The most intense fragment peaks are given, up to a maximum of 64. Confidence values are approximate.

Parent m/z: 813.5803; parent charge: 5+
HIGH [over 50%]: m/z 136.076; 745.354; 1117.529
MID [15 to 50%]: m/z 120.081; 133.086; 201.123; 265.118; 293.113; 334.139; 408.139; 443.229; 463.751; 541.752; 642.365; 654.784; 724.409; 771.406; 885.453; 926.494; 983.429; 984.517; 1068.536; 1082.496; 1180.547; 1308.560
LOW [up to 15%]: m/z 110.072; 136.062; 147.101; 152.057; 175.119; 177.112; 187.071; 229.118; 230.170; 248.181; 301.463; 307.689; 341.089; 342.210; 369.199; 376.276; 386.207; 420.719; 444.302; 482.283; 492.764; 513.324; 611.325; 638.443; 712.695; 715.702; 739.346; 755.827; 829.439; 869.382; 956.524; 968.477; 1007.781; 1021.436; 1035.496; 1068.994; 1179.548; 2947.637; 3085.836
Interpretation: (+229.16)-TLS(+79.97)EENVYEDILDPPMK(+229.16)ENPY(+79.97)EDIELHGR - firm, 98%
Precursor error: +0.9 ppm
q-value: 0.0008
Source protein: DENN domain-containing protein 2A (DENND2A, Q9ULE3)
Residues: 363-391
Protein's organism: Homo sapiens
Measured neutral mass: 4062.865 Da
Identified fragments:
y1: 175.119
y3: 369.199
y4: 482.283
y5: 611.325
y6: 724.409
y8: 968.477
y10: 1308.560
y10^2+: 654.784
y15^2+: 1068.994
y16^2+: 1117.529
y16^3+: 745.354
b2: 444.302
b5: 869.382
b6: 983.429
b7: 1082.496
b3-H3PO4: 513.324
b4-H3PO4: 642.365
b5-H3PO4: 771.406
b6-H3PO4: 885.453
b7-H3PO4: 984.517
DI-CO internal: 201.123
DI internal: 229.118
YE-CO internal: 265.118
YE internal: 293.113
PY(+79.97) internal: 341.089
YED internal: 408.139
PMK(+229.16)EN internal: 829.439
PPMK(+229.16)EN internal: 926.494
H immonium: 110.072
Y immonium: 136.076
tag ion: 230.170

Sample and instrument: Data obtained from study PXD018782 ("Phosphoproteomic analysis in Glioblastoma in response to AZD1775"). The specimen is from Homo sapiens. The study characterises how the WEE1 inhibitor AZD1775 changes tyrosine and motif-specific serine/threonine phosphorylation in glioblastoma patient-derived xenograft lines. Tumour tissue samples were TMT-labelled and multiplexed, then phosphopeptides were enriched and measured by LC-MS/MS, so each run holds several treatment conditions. Sample details: strain: patient-derived xenograft line GBM84; material: glioblastoma xenograft tumour tissue; health: glioblastoma; method: TMT10plex labelling. The proteins had been digested by trypsin. Precursors were fragmented using HCD.